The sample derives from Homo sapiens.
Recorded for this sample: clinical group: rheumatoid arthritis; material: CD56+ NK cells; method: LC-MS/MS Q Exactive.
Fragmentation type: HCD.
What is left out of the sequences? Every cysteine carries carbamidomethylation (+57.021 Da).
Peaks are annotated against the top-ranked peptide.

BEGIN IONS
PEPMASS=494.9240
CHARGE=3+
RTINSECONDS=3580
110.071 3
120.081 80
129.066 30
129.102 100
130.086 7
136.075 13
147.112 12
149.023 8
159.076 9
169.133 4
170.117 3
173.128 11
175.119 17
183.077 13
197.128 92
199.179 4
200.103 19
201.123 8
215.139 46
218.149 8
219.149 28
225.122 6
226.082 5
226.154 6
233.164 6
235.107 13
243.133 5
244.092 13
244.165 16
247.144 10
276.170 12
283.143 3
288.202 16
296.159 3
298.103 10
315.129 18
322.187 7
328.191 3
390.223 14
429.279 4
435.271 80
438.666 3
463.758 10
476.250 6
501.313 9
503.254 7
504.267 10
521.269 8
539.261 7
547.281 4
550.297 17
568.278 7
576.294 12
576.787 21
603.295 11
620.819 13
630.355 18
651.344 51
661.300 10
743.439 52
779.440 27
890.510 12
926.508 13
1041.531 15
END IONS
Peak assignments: 322.187 is y2, 435.271 is y3, 550.297 is y4, 651.344 is y5, 779.440 is y6, 390.223 is y6^2+, 926.508 is y7, 463.758 is y7^2+, 1041.531 is y8, 521.269 is y8^2+, 620.819 is y10^2+, 243.133 is b2, 576.294 is y9-18^2+, 576.787 is y9-17^2+, 225.122 is b2-18, 296.159 is b3-18, 215.139 is a2, 315.129 is int. AQD, 120.081 is immonium F
Candidates:
- EIAQDFKTDLRF, near certain, 99%
Mods: none; Formula: C67H103N17O21; Monoisotopic mass: 1481.7514 Da; Measured neutral mass: 1481.750 Da